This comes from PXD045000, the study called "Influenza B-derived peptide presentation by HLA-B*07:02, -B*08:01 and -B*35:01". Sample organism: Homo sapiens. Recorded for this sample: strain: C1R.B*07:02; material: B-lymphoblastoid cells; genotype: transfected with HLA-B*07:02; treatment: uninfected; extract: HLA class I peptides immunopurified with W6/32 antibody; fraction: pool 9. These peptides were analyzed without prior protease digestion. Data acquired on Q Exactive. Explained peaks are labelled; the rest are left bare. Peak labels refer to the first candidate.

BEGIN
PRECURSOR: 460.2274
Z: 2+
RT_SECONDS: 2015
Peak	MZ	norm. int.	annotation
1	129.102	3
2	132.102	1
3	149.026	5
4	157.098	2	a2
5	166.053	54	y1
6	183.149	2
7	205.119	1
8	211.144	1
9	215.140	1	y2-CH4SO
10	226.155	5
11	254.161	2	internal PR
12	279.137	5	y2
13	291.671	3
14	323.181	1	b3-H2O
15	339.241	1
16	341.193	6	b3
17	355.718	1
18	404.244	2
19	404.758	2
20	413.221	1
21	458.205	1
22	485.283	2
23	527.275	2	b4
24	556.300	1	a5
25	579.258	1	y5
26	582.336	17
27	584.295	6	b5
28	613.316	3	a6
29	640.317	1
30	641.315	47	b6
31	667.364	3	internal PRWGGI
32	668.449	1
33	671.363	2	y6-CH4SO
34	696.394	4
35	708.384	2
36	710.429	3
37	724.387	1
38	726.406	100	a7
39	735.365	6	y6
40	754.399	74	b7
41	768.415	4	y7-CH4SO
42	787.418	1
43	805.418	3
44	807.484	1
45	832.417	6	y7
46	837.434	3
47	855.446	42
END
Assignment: SPRWGGIM(ox) (high)
Modified residues: oxidation on M8
Error: +2.3 ppm
Cleavages seen: 7 of 7
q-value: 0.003
Organism: Homo sapiens
Neutral mass: 918.440 Da